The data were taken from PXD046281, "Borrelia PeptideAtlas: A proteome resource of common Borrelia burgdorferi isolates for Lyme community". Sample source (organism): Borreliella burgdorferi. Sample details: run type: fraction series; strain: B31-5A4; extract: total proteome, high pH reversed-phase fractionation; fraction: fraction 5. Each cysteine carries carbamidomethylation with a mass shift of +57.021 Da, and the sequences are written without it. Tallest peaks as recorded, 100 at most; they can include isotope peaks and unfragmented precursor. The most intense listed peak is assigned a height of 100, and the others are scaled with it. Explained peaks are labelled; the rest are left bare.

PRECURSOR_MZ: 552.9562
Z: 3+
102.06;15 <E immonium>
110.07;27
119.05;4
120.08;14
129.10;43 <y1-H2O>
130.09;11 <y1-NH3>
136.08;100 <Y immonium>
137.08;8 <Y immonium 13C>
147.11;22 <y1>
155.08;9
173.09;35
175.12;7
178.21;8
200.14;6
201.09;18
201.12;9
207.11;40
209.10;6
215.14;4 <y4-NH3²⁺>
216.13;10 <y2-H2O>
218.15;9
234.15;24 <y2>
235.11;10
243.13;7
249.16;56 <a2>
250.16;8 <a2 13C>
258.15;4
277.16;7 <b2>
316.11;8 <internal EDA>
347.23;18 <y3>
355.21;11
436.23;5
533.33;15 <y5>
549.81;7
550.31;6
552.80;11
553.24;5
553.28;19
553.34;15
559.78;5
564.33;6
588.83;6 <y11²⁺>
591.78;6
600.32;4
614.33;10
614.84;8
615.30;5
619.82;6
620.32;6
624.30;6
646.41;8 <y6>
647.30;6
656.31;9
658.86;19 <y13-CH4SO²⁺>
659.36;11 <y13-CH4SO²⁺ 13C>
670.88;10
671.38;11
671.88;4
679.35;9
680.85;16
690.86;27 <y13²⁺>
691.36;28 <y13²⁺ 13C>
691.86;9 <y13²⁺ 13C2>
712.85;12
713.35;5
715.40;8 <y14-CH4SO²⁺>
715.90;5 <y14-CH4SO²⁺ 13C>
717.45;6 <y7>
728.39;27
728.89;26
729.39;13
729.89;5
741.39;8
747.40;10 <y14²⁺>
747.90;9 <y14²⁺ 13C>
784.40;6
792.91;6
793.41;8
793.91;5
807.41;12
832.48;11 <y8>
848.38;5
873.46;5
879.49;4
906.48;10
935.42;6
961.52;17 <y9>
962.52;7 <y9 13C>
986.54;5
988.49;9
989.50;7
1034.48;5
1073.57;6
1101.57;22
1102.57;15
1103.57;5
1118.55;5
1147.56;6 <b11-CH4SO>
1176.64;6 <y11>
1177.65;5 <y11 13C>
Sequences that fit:
- YLGM(ox)SKEDALSVLSK | 99%
Molecular formula: C72H121N17O25S
Error: +1.7 ppm
Intensity explained: 45%
Cleavages seen: 11 of 14
Observed mass: 1655.847 Da